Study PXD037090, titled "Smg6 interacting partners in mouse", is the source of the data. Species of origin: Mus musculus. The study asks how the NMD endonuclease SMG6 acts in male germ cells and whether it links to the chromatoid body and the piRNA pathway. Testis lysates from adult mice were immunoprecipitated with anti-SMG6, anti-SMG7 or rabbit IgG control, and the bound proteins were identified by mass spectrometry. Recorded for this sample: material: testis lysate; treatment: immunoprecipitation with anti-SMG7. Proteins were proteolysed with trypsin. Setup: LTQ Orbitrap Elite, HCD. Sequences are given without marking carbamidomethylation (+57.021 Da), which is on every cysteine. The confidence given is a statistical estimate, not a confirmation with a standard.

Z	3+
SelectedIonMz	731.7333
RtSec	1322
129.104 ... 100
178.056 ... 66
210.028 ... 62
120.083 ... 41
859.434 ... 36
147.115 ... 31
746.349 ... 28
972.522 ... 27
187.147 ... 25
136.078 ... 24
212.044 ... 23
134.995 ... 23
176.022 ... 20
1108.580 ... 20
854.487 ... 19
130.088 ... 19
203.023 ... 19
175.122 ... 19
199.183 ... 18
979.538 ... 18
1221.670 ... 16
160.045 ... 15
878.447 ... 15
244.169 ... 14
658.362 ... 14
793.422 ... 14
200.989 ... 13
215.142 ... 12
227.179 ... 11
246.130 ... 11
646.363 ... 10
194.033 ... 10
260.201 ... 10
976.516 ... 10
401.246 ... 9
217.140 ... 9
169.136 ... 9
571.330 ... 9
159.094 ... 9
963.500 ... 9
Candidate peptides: {"KMEEEVLLLEDQNSKFIK": "fairly high, 90%"}
Mods: none | Calculated mass: 2192.1399 Da | Precursor mass error: +17.4 ppm | Source protein: Myosin-10 (Myh10, Q61879) | Taxon: Mus musculus | Precursor neutral mass: 2192.178 Da
Ions assigned:
120.083  imm F
129.104  y1-H2O
130.088  y1-NH3
147.115  y1
260.201  y2
746.349  b6
859.434  b7
972.522  b8
979.538  y8
1108.580  y9
1221.670  y10